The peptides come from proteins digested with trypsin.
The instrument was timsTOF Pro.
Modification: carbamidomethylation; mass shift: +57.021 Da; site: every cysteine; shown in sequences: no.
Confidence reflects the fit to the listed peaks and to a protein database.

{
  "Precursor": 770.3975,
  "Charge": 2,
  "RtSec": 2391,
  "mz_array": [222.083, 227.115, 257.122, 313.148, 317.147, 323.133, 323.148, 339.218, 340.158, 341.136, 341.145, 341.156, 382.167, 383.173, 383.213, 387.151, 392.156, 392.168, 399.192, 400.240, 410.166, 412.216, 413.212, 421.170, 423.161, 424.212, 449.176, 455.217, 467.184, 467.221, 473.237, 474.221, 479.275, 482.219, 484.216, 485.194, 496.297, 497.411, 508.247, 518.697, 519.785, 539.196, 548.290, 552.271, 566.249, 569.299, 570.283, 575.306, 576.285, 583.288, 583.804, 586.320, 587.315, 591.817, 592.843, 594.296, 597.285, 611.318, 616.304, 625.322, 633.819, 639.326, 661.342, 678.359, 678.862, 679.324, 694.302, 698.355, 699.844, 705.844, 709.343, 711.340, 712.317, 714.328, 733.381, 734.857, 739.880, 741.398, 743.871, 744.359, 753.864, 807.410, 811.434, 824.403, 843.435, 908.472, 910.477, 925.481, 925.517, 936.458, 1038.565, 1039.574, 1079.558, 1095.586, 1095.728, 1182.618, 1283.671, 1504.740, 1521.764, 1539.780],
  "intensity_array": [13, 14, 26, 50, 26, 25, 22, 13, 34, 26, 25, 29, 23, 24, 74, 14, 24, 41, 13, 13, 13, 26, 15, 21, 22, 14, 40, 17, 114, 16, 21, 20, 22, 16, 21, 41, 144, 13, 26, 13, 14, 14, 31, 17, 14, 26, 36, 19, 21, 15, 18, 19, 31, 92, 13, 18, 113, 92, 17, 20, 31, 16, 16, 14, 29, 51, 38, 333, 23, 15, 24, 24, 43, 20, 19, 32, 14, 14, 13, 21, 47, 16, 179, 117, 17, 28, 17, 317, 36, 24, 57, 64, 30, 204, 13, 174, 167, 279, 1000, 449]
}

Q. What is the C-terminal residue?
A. It is arginine (R).

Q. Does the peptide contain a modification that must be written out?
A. No, there is none to report.

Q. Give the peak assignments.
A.
m/z 1539.780: precursor
m/z 698.355: y6
m/z 925.481: y8
m/z 1095.586: y10
m/z 811.434: y7
m/z 1182.618: y11
m/z 1283.671: y12
m/z 496.297: y4
m/z 591.817: y11²⁺
m/z 611.318: y5
m/z 383.213: y3
m/z 1039.574: y9+i
m/z 1038.565: y9
m/z 712.317: b8-NH3
m/z 485.194: b6-NH3
m/z 340.158: b4-H2O
m/z 548.290: y10²⁺
m/z 633.819: y12-NH3²⁺
m/z 257.122: b3
m/z 341.145: b4-NH3
m/z 711.340: b8-H2O
m/z 479.275: y4-NH3
m/z 484.216: b6-H2O
m/z 594.296: y5-NH3
m/z 519.785: y9²⁺

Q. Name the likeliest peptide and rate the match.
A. QGATSGLNLSDLHAR
Assignment confidence: 0.99

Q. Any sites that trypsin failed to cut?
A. It has none.

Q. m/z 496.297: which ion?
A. m/z 496.297: y4, the last 4 residues (LHAR), charge 1+.

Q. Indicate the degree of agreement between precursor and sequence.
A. The theoretical value, m/z 770.3973, yields a relative error of +0.2 ppm.

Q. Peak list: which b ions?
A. b3.